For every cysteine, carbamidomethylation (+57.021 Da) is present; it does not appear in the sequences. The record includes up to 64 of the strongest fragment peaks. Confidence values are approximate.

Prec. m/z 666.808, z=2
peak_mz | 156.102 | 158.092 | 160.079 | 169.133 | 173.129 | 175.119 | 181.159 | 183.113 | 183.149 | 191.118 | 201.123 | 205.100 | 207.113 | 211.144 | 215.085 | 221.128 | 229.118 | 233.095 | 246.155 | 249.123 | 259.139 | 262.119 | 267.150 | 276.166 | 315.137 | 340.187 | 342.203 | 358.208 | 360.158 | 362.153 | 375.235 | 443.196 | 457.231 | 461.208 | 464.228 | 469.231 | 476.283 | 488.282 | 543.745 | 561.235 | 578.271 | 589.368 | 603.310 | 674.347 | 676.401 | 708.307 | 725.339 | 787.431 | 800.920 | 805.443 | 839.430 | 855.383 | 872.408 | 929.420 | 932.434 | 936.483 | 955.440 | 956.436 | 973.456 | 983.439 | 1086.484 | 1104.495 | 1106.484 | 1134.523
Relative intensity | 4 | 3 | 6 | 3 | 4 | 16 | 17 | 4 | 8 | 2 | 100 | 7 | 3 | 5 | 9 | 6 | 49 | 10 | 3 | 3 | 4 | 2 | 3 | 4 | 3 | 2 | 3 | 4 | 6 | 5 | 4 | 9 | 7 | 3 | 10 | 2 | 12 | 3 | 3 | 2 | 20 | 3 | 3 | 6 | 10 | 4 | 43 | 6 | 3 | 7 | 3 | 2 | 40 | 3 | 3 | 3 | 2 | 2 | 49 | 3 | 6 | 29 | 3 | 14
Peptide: DIMTFFNGMTR (secure)
PTMs: none
Calculated monoisotopic mass: 1331.6002 Da
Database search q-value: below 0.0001
Source protein: GTP 3',8-cyclase (moaA, A0A850LKD1)
Neutral mass: 1331.601 Da
Order not shown by the fragments: D1-I2, G8-M9
Labelled peaks:
* 201.123 = a2+
* 229.118 = b2+
* 973.456 = y8+
* 725.339 = y6+
* 872.408 = y7+
* 1104.495 = y9+
* 578.271 = y5+
* 175.119 = y1+
* 233.095 = int. MT
* 464.228 = y4+
* 215.085 = int. MT-H2O
* 443.196 = b4-H2O+
* 205.100 = int. MT-CO
* 221.128 = int. TF-CO
* 360.158 = b3+
* 1086.484 = y9-H2O+
* 276.166 = y2+
* 708.307 = y6-NH3+
* 259.139 = y2-NH3+
* 461.208 = b4+
* 158.092 = y1-NH3+
* 249.123 = int. TF
* 543.745 = y9-H2O++
* 956.436 = y8-NH3+
* 855.383 = y7-NH3+
* 955.440 = y8-H2O+
* 262.119 = int. FN
Probable second peptide in the scan: AFFNPETETGILADELAR, charge 3, m/z 665.33; its peaks: y2+ 246.155, y4+ 488.282, y5+ 603.310, y6+ 674.347, y7+ 787.431

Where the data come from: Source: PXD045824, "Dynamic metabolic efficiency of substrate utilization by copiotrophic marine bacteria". Species listed for the study: Alteromonas macleodii and Ruegeria pomeroyi DSS-3. Sample conditions: strain: DSS-3; material: cells; medium: acetate. Peptides were produced with trypsin as the protease. The instrument in this experiment was Orbitrap Fusion.